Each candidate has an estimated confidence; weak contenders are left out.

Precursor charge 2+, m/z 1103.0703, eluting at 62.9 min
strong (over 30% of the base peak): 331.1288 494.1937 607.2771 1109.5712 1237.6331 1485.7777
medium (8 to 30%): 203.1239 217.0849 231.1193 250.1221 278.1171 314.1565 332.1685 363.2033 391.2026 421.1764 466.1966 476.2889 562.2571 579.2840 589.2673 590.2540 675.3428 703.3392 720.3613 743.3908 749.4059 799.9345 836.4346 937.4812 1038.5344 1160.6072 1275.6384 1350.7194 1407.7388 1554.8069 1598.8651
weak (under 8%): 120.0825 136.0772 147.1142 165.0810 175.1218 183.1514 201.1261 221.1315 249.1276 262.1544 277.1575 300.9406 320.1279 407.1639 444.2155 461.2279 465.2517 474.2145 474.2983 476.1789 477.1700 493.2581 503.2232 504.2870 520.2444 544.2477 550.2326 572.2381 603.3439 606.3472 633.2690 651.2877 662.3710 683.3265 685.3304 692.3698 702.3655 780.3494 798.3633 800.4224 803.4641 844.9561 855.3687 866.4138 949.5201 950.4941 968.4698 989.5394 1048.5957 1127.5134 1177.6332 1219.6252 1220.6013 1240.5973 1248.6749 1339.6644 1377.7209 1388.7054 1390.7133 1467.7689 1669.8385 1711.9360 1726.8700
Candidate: SENYILPIDGNWTVEDIVK
Estimated confidence: very high, 99%
Elemental formula: C100H153N23O33
Calculated mass: 2204.1001 Da
Measured neutral mass: 2204.126 Da
Fragment assignments:
147.1142: y1
474.2983: y4
603.3439: y5
803.4641: y7
989.5394: y8
1160.6072: y10
1275.6384: y11
1388.7054: y12
1485.7777: y13
743.3908: y13^2
1598.8651: y14
799.9345: y14^2
1711.9360: y15
217.0849: b2
331.1288: b3
494.1937: b4
607.2771: b5
720.3613: b6
1467.7689: y13-H2O
476.1789: b4-H2O
477.1700: b4-NH3
589.2673: b5-H2O
590.2540: b5-NH3
703.3392: b6-NH3
466.1966: a4
579.2840: a5
692.3698: a6
391.2026: int(NYI)
407.1639: int(ENY)
504.2870: int(NYIL)
520.2444: int(ENYI)
683.3265: int(PIDGNW)
136.0772: imm. Y
Looks chimeric with: MVTFGDFGLQATTSSWITSR (2+, m/z 1103.05): y1 175.1218, b2 231.1193, y2 262.1544, b3 332.1685, y3 363.2033, y4 476.2889, b6 651.2877, y5 662.3710, y6 749.4059, b7 798.3633, y7 836.4346, y8 937.4812, b9 968.4698, y9 1038.5344, y10 1109.5712, y11 1237.6331, y12 1350.7194, y13 1407.7388, y14 1554.8069, y15 1669.8385, y16 1726.8700

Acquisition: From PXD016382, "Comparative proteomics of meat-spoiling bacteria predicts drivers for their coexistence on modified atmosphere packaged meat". Recorded for this sample: material: bacterial cells; medium: meat simulation medium; time: exponential growth phase. The peptides result from digestion with trypsin. The peptide ions were fragmented by HCD; the mass spectrometer was Q Exactive HF-X.